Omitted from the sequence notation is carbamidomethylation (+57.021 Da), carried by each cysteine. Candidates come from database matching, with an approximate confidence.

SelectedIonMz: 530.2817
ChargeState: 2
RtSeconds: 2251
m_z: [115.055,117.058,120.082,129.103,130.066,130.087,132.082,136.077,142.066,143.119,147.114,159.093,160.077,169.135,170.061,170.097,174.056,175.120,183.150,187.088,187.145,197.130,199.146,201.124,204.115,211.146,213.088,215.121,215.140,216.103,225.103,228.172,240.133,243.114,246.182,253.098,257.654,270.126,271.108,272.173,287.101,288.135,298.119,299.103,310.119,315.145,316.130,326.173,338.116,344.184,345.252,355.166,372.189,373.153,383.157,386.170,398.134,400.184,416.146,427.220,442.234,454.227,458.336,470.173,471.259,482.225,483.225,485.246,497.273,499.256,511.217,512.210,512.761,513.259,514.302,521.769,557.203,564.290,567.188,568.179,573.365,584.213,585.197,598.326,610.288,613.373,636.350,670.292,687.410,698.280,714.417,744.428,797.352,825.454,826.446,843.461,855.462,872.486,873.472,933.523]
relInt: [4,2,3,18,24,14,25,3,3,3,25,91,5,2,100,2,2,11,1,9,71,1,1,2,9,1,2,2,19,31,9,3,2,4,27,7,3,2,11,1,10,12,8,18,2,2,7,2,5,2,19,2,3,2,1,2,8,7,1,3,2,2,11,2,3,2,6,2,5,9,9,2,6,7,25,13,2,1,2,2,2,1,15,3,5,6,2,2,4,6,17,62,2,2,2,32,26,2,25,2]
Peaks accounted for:
147.114 → y1
246.182 → y2
345.252 → y3
458.336 → y4
573.365 → y5
687.410 → y6
744.428 → y7
873.472 → y8
316.130 → b2
373.153 → b3
129.103 → y1-H2O
130.087 → y1-NH3
228.172 → y2-H2O
855.462 → y8-H2O
298.119 → b2-H2O
299.103 → b2-NH3
470.173 → b4-NH3
584.213 → b5-H2O
585.197 → b5-NH3
698.280 → b6-NH3
797.352 → b7-NH3
288.135 → a2
521.769 → precursor-NH3^2+
287.101 → internal GND
400.184 → internal GNDI
416.146 → internal Q(+0.98)GND
442.234 → internal NDIV
159.093 → W immonium
Likeliest peptide: WQ(+0.98)GNDIVVK (firm, 99%)
Modifications: deamidation on Q2
Chemical formula: C48H74N12O15
Calculated monoisotopic mass: 1058.5397 Da
Intensity explained: 43%
Source protein: Scaffold protein ILK (ILK, Q13418)
Taxon: Homo sapiens
Measured neutral mass: 1058.549 Da

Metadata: The sample originates from Homo sapiens. The digestion used trypsin. Fragmentation type: HCD.